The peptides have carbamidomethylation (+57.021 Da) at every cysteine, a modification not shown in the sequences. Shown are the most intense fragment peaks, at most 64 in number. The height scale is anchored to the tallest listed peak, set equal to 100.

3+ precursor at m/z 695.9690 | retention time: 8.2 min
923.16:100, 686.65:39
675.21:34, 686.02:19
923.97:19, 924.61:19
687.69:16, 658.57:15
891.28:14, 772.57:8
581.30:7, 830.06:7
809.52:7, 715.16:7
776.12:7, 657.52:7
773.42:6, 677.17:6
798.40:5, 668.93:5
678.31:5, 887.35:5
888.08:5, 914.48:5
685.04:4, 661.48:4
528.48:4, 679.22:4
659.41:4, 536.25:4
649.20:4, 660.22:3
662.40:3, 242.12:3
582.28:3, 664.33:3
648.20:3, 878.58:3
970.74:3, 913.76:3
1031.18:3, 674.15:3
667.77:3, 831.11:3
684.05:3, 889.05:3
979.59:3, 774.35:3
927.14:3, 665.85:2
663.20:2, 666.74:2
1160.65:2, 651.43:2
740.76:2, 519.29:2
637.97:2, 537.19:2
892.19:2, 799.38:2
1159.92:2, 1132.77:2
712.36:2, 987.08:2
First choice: LKADDDDEEEKFDAM[+15.9949]GNK
Chance of being right: 99%
Modifications: oxidation on M15
Cleavages seen: 9 of 17
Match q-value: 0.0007
Protein: Elongation factor 3 (LEL_09304, A0A162MXA6)
Peak annotations: 536.25 (y5+), 651.43 (y6+ +D), 798.40 (y7+ +F), 528.48 (y9++ +EK), 657.52 (y11++ +EE), 772.57 (y13++ +DD), 830.06 (y14++ +D), 923.16 (y16++ +AD), 242.12 (b2+ +LK), 1160.65 (b10+), 776.12 (b13++ +KFD), 658.57 (b6+ or y17+++), 799.38 (y7+ M+1)

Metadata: Cleaved with trypsin. Spectra from LTQ Orbitrap. Low-resolution MS/MS; allow 0.5 m/z on fragment masses.